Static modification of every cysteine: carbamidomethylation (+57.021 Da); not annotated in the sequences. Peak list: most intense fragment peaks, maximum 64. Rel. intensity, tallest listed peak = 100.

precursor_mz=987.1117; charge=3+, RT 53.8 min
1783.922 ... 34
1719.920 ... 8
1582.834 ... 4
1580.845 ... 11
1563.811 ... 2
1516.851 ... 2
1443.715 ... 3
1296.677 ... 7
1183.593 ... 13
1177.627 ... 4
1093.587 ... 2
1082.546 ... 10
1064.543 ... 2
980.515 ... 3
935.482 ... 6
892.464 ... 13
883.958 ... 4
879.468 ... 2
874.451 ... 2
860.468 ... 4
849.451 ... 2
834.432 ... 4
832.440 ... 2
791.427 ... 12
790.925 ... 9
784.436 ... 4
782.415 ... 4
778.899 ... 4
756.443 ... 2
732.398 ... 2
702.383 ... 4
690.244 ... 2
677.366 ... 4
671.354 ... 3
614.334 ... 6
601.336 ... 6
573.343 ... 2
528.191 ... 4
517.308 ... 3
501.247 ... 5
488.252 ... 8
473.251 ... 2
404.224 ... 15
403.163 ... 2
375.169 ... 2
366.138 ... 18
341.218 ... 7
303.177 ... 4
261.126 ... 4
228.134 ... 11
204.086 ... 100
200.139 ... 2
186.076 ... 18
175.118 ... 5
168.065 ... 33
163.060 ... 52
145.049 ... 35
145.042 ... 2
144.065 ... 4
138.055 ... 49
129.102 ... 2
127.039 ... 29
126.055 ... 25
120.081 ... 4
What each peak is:
175.12 → y1
303.18 → y2
404.22 → y3
517.31 → y4
732.40 → y6
879.47 → y7
980.52 → y8
677.37 → y11(2+)
228.13 → b2
341.22 → b3
488.25 → b4
601.34 → b5
702.38 → b6
849.45 → b7
1064.54 → b9
1177.63 → b10
200.14 → a2
573.34 → a5
138.06 → oxonium HexNAc fragment
144.07 → oxonium HexNAc fragment
168.07 → oxonium HexNAc-2H2O
186.08 → oxonium HexNAc-H2O
204.09 → oxonium HexNAc
366.14 → oxonium HexHexNAc
528.19 → oxonium Hex2HexNAc
790.93 → Y0(2+)
892.46 → Y1(2+)
1580.85 → Y0
1783.92 → Y1
261.13 → internal LM[+15.9949]
375.17 → internal NLM[+15.9949]
120.08 → imm F
791.43 → Y0(2+) M+1
Assignment: LNLM[+15.9949]LTFTN[+1378.4757]ITQR
Confidence: strong, 90%
Other contenders: none close
Modifications: oxidation on M4 and an N-glycan of composition HexNAc2Hex6 on N9; Elemental formula: C121H203N21O61S; Calculated monoisotopic mass: 2958.3149 Da; Precursor mass error: -0.6 ppm; Intensity explained: 61%; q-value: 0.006

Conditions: Recorded for this sample: organism: Glycine max; material: soybean protein isolate; extract: alkaline extraction, acid precipitation, soluble at pH 7.2, ultrafiltration 3 kDa. Protease: trypsin. MS2 spectra: HCD, acquired on Orbitrap Exploris 480.